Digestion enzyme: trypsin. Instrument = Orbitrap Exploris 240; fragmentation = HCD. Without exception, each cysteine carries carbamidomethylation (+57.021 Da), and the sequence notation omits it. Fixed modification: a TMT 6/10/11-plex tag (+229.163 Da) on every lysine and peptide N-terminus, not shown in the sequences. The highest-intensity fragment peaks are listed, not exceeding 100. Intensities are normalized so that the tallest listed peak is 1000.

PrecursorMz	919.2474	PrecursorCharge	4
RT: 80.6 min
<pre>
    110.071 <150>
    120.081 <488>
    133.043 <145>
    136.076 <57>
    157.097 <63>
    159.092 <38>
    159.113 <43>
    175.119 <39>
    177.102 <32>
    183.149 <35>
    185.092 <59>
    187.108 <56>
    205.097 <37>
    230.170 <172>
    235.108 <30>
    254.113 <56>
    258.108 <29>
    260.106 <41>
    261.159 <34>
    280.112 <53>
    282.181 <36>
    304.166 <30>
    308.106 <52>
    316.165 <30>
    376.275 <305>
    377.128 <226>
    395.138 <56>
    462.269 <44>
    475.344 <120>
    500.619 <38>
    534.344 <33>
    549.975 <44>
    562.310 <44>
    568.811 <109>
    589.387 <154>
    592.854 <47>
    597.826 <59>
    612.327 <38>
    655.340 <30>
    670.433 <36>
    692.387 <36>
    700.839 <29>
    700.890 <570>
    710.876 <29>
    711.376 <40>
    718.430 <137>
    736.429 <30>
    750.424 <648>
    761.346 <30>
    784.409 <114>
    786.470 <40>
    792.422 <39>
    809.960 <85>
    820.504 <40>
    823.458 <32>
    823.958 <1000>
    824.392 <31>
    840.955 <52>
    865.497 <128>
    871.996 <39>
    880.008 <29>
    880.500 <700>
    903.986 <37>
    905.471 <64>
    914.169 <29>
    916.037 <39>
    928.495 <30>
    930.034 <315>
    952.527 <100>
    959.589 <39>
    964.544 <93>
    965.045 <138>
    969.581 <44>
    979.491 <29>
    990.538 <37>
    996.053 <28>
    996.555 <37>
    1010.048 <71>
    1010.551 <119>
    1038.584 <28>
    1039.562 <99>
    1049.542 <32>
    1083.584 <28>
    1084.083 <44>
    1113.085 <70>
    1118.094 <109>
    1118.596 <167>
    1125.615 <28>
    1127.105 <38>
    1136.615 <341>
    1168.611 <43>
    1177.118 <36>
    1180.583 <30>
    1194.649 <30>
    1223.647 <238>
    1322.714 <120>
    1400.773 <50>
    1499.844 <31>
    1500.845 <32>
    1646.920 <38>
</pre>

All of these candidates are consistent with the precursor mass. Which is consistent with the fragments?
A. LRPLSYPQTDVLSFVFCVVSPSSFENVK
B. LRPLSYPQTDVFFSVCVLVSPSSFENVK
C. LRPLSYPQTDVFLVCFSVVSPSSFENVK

C, peptide LRPLSYPQTDVFLVCFSVVSPSSFENVK.

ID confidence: 0.99
Peak identities: 120.081: immonium F, 133.043: immonium C(cam), 136.076: immonium Y, 157.097: int(SP-CO), 159.113: int(SV-CO), 185.092: int(SP), 187.108: int(SV), 230.170: cleaved tag, 235.108: int(FS), 260.106: int(VC), 261.159: int(FL), 280.112: int(CF-CO), 308.106: int(CF), 376.275: y1+, 377.128: int(CFS-H2O), 395.138: int(CFS), 475.344: y2+, 568.811: y8++, 589.387: y3+, 592.854: b8++, 612.327: y9++, 700.890: b10++, 718.430: y4+, 750.424: b11++, 823.958: b12++, 865.497: y5+, 880.500: b13++, 930.034: b14++, 952.527: y6+, 959.589: b6+, 1010.048: b15++, 1010.551: b15++ M+1, 1039.562: y7+, 1083.584: b16++, 1084.083: b16++ M+1, 1118.094: b17-H2O++, 1118.596: y8-H2O+, 1127.105: b17++, 1136.615: y8+, 1223.647: y9+, 1322.714: y10+, 1400.773: b10+, 1499.844: b11+, 1500.845: b11+ M+1, 1646.920: b12+